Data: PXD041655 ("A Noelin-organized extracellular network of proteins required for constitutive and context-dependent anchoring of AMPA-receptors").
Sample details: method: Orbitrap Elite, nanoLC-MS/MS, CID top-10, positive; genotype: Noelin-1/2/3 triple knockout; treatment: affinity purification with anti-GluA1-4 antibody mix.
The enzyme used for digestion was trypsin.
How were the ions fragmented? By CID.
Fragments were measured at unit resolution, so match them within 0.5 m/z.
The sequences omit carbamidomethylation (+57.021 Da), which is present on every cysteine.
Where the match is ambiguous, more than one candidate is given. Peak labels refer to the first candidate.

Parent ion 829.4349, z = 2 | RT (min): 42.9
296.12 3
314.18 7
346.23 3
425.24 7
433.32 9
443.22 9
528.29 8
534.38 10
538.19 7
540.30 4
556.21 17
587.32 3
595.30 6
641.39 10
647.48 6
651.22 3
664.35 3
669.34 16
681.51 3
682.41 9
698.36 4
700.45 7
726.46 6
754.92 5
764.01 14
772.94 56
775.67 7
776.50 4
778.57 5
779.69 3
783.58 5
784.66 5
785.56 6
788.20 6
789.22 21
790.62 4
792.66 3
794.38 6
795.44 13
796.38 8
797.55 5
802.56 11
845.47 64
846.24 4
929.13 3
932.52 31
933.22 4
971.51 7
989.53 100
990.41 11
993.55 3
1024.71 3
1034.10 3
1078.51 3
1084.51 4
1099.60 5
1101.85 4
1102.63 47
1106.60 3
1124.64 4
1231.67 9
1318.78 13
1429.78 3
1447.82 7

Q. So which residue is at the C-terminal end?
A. K (lysine).

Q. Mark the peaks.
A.
- y10, 989.53
- y8, 845.47
- y15^2+, 772.94
- y11, 1102.63
- y9, 932.52
- b5, 556.21
- b6, 669.34
- y15-H2O^2+, 764.01
- b8-H2O, 795.44
- y13, 1318.78
- y10 iso1, 990.41
- y5, 534.38
- a6, 641.39
- y12, 1231.67
- y4, 433.32
- a5, 528.29
- b8-H2O iso1, 796.38
- b5-H2O, 538.19
- y10-H2O, 971.51
- y14, 1447.82
- b7, 726.46
- y6, 647.48
- a7, 698.36
- b11, 1124.64
- y14-H2O, 1429.78
- b11-H2O, 1106.60
- b10-H2O, 993.55
- y3, 346.23

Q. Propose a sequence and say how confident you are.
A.
1. IPESELGSPTLTSAQK (very strong)

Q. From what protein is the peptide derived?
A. Tetratricopeptide repeat, ankyrin repeat and coiled-coil containing 2 (Tanc2, A0A140LJD2, Mus musculus), residues 98 to 113 (shared; other genes: 1).